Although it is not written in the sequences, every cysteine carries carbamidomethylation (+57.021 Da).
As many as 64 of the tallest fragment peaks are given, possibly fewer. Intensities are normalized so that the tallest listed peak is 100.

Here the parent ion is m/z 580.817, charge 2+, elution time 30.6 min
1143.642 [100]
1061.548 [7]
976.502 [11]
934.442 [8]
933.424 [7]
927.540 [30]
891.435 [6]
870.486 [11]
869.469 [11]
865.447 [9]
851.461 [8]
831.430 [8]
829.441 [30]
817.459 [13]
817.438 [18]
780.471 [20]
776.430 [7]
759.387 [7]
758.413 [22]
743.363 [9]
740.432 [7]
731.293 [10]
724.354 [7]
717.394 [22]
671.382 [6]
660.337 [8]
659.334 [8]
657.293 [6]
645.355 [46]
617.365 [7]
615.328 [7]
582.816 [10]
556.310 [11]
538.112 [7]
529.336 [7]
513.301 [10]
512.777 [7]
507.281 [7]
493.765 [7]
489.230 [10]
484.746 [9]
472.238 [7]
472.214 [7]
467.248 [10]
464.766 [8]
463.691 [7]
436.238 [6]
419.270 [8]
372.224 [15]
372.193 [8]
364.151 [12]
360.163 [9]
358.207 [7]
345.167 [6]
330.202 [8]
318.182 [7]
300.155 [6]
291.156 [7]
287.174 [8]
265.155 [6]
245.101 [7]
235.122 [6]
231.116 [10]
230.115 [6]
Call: ALFAVADTPQK (prob. 90%)
Modifications: none; Chemical formula: C53H85N13O16; Calculated mass: 1159.6237 Da; Intensity explained: 12%; Backbone bonds with an ion: 5 of 10; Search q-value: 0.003; Protein: Endonuclease III (nth, Q57FL0); Location: 80-90; Species: Brucella abortus; Precursor neutral mass: 1159.619 Da; Residues whose order the peaks leave open: A1-L2, A6-T8, P9-K11
Matched peaks: y3 (372.224) | y6 (659.334) | y7 (758.413) | y8 (829.441) | y9 (976.502)

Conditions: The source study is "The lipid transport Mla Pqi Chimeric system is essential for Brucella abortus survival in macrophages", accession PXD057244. Material from Brucella abortus was analysed. Recorded for this sample: material: cell lysate; extract: Strep-tag affinity pull-down of MpcA (MagStrep XT beads). The peptides come from proteins digested with trypsin. MS instrument: timsTOF Pro.